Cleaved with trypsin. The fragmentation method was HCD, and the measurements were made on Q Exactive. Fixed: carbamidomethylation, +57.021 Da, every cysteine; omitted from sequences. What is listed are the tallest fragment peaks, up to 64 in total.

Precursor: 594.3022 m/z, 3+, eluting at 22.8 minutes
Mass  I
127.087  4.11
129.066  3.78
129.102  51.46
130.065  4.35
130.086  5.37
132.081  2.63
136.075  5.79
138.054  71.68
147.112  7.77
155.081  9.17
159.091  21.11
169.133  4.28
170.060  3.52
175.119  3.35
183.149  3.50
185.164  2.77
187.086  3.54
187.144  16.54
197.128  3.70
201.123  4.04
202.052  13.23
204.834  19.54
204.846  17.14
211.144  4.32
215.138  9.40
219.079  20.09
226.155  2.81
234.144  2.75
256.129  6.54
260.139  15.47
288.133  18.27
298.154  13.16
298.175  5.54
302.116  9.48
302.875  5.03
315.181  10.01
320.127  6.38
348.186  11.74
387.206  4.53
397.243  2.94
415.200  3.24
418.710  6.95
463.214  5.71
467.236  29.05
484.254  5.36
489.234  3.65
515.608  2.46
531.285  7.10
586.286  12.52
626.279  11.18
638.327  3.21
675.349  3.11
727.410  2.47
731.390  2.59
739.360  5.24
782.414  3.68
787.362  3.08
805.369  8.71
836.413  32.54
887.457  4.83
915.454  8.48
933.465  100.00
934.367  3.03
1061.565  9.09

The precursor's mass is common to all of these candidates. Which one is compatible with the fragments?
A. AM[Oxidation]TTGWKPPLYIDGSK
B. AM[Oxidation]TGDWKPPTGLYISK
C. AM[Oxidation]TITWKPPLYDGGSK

The answer is AM[Oxidation]TITWKPPLYDGGSK, option C. The number of matched b and y ions is 6 for A, 5 for B and 15 for C.

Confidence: firm
Interpreted peaks: {"129.102": "y1-18", "130.086": "y1-17", "136.075": "imm. Y", "147.112": "y1", "155.081": "b2-64", "159.091": "imm. W", "183.149": "int(PL-28)", "187.144": "int(TI-28)", "197.128": "int(TI-18)", "211.144": "int(PL)", "215.138": "int(TI)", "219.079": "b2", "226.155": "int(KP)", "234.144": "y2", "256.129": "b3-64", "260.139": "int(TW-28)", "288.133": "int(TW)", "302.116": "b3-18", "315.181": "int(WK)", "320.127": "b3", "348.186": "y4", "415.200": "b4-18", "418.710": "y8(2+)", "463.214": "y5", "467.236": "y9(2+)", "489.234": "int(PLYD)", "531.285": "y10(2+)", "586.286": "int(PPLYD)", "626.279": "y6", "731.390": "y13(2+)", "739.360": "y7", "836.413": "y8", "915.454": "y9-18", "933.465": "y9", "1061.565": "y10"}